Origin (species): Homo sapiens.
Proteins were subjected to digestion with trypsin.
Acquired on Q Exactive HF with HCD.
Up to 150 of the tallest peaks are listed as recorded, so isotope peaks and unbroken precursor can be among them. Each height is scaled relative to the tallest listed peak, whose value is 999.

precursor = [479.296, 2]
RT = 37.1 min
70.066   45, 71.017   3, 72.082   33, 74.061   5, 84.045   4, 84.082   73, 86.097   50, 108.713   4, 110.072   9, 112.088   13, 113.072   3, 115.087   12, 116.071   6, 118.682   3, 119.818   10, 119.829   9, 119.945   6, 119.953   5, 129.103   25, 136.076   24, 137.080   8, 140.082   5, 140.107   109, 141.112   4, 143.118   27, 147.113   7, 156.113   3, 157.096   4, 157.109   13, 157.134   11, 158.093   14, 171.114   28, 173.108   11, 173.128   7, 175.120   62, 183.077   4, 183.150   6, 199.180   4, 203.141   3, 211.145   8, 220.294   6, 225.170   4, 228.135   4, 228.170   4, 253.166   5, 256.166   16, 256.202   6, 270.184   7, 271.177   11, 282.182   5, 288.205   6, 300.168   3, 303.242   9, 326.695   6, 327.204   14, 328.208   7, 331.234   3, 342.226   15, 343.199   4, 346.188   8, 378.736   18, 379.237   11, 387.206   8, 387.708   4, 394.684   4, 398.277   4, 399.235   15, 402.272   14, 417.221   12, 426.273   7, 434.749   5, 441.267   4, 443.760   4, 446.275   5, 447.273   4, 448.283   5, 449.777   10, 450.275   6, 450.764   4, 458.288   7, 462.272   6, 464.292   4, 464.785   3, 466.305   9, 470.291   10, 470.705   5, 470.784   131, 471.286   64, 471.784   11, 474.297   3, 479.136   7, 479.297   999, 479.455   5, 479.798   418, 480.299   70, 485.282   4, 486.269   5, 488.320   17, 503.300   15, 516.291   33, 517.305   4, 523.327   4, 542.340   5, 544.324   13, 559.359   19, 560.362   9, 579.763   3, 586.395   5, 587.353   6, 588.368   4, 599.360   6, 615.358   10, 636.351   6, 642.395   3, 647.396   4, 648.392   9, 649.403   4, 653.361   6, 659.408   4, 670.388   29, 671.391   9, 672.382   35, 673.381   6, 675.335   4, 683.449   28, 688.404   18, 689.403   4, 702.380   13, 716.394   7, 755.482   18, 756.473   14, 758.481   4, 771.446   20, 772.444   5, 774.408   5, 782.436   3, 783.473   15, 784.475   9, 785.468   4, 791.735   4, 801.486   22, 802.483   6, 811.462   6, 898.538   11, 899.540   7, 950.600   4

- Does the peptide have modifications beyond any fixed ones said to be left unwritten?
  Yes - propionylation on K5.

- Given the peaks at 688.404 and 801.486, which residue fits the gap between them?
  The interval measures 113.082 and matches leucine or isoleucine (L/I), residue mass 113.084.

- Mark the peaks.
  {"84.045": "E-H2O immonium", "86.097": "L/I immonium", "112.088": "R-NH3 immonium", "157.109": "y1-H2O", "158.093": "y1-NH3", "175.120": "y1", "253.166": "b2-NH3", "271.177": "y2-NH3", "288.205": "y2", "326.695": "b5-H2O^2+", "399.235": "b3", "470.291": "prec-H2O^2+", "470.784": "prec-NH3^2+", "471.286": "prec-NH3^2+ iso1", "471.784": "prec-NH3^2+ iso2", "479.297": "prec^2+", "479.798": "prec^2+ iso1", "480.299": "prec^2+ iso2", "486.269": "b4", "542.340": "y4-NH3", "559.359": "y4", "560.362": "y4 iso1", "642.395": "a5", "653.361": "b5-NH3", "670.388": "b5", "671.391": "b5 iso1", "688.404": "y5", "689.403": "y5 iso1", "755.482": "a6", "783.473": "b6", "784.475": "b6 iso1", "801.486": "y6", "802.483": "y6 iso1"}

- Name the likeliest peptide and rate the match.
  RLESK(prop)IR
Confidence in the match: very likely, 90%

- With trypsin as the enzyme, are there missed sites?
  1 in total, after R1.

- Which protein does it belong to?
  Keratin, type I cytoskeletal 18 (KRT18, P05783), residues 107 to 113.

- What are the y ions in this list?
  y1, y2, y4, y5 and y6.